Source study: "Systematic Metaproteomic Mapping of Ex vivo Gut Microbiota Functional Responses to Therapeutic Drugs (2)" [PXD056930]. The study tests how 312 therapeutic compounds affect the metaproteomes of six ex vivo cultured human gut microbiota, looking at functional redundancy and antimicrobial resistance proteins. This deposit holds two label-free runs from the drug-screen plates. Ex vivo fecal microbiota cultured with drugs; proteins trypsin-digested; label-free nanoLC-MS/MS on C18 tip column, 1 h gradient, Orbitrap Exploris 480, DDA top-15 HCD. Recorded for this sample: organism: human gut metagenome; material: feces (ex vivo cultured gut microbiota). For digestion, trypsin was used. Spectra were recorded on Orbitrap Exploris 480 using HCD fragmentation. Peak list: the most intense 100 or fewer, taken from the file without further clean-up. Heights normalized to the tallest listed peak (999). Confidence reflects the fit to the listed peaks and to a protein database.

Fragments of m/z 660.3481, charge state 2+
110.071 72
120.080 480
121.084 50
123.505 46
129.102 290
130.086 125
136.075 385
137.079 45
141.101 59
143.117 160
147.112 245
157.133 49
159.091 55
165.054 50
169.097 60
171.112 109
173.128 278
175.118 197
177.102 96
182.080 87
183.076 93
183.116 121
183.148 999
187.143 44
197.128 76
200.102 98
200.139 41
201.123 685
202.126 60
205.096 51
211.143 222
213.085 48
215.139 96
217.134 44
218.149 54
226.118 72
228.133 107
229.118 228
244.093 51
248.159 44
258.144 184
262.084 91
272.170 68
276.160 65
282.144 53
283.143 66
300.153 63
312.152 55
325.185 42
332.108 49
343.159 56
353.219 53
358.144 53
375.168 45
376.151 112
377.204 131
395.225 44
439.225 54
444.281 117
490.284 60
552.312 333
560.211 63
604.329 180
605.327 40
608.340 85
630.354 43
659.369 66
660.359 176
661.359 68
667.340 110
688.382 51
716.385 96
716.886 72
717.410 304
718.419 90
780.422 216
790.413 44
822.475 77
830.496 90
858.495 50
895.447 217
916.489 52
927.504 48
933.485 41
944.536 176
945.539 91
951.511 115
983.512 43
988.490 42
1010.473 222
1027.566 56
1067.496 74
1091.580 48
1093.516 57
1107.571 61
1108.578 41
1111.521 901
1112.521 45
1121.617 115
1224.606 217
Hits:
* DLM(ox)NLLNLTEK (99%)
PTMs: oxidation on M3
Matched intensity: 27%
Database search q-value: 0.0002
What each peak is: y1+ +K = 147.112 | y2+ +E = 276.160 | y3+ +T = 377.204 | y4+ +L = 490.284 | y5+ +N = 604.329 | y6+ +L = 717.410 | y7+ +L = 830.496 | y8+ +N = 944.536 | y9+ +M(ox) = 1091.580 | b2+ +DL = 229.118 | b3+ +M(ox) = 376.151 | y1-H2O+ = 129.102 | y1-NH3+ = 130.086 | y2-H2O+ = 258.144 | y8-NH3+ = 927.504 | b3-CH4SO+ = 312.152 | b3-H2O+ = 358.144 | a2+ = 201.123 | int(LM(ox)N) = 375.168 | a2+ isotope = 202.126 | y5+ isotope = 605.327 | y6+ isotope = 718.419 | y8+ isotope = 945.539